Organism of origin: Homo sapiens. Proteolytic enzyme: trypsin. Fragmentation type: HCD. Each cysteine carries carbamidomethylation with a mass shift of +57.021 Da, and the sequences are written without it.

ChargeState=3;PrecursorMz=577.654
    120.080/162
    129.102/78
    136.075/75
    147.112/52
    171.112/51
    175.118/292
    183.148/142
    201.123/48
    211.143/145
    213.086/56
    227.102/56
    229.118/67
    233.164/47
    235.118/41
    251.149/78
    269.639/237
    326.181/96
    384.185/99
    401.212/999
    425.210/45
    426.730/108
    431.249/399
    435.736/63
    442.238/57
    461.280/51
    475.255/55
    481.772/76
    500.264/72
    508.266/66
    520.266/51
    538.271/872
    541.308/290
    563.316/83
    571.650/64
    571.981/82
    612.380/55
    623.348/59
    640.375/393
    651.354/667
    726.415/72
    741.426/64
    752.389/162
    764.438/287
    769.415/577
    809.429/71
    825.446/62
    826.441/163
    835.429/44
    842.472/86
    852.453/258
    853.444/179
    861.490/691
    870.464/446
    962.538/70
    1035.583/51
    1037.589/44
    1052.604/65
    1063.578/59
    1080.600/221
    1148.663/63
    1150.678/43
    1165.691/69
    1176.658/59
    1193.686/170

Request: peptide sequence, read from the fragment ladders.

The precursor m/z of 577.654 at charge 3+ translates to a neutral mass of 1729.940 Da.

With water plus a proton (19.018) as the starting point, the y ladder from the C-terminus reads:
y1 175.118: +156.100 = R
y3 401.212: +226.094 = a gap consistent with E + P
y4 538.271: +137.059 = H
y5 651.354: +113.083 = L/I
y6 764.438: +113.084 = L/I
y7 861.490: +97.052 = P
y8 962.538: +101.048 = T
From the last y ion to the whole peptide (MH+): 768.41 = an unresolved gap

Start at 1.007 (a proton) and follow the b series from the N-terminus:
b? 442.238: +441.231 = an unresolved gap
b? 541.308: +99.070 = V
b? 640.375: +99.067 = V
b? 769.415: +129.040 = E
b? 870.464: +101.049 = T
b? 1080.600: +210.136 = a gap consistent with L/I + P
b? 1193.686: +113.086 = L/I

The steps fix <gap 441.231>VVETPLLH<gap 226.094>R, where a mass stands for residues that they leave open. Leu and Ile weigh the same, so both are written L.

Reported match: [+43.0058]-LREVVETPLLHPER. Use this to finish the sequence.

[+43.0058]-LRE weighs 441.234, for the gap of 441.231.
PE weighs 226.095, for the gap of 226.094.
Whole peptide: calculated 1729.948 Da, measured 1729.940.

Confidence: very strong, 99%
Peak identities:
- 175.118: y1
- 401.212: y3
- 538.271: y4
- 269.639: y4^2+
- 651.354: y5
- 326.181: y5^2+
- 764.438: y6
- 861.490: y7
- 431.249: y7^2+
- 962.538: y8
- 481.772: y8^2+
- 442.238: b3
- 541.308: b4
- 640.375: b5
- 769.415: b6
- 870.464: b7
- 435.736: b7^2+
- 1080.600: b9
- 1193.686: b10
- 384.185: y3-17
- 425.210: b3-17
- 623.348: b5-17
- 752.389: b6-17
- 852.453: b7-18
- 853.444: b7-17
- 426.730: b7-18^2+
- 475.255: b8-18^2+
- 1063.578: b9-17
- 1176.658: b10-17
- 129.102: a1
- 612.380: a5
- 741.426: a6
- 842.472: a7
- 1052.604: a9
- 1165.691: a10
- 571.650: prec-18^3+
- 571.981: prec-17^3+
- 183.148: internal PL-28
- 201.123: internal EV-28
- 211.143: internal PL
- 227.102: internal PE
- 229.118: internal EV
- 235.118: internal HP
- 251.149: internal LH